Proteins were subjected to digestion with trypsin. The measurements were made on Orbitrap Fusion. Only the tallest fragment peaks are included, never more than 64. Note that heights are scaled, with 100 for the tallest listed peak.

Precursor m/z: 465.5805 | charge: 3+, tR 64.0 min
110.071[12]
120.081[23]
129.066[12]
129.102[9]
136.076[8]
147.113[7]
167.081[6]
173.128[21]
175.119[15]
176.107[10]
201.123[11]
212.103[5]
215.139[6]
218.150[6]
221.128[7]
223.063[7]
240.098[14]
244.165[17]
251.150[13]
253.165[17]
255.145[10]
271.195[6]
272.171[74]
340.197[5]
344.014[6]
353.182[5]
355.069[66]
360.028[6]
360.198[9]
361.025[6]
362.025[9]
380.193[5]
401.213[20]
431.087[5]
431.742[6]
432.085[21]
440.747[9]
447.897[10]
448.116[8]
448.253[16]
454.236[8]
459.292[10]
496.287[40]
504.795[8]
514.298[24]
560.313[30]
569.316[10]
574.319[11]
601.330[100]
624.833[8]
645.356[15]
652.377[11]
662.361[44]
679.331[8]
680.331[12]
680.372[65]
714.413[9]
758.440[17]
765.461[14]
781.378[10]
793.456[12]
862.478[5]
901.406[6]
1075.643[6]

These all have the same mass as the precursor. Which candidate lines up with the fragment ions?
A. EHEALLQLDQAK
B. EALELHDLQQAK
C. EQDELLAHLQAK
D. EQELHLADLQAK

D

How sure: very high, 99%
Peak labels: 147.113 [y1], 218.150 [y2], 459.292 [y4], 574.319 [y5], 645.356 [y6], 758.440 [y7], 448.253 [y8^2], 504.795 [y9^2], 569.316 [y10^2], 129.102 [y1-H2O], 201.123 [y2-NH3], 560.313 [y10-H2O^2], 624.833 [y11-NH3^2], 240.098 [b2-H2O], 380.193 [int. ELH], 110.071 [immonium H]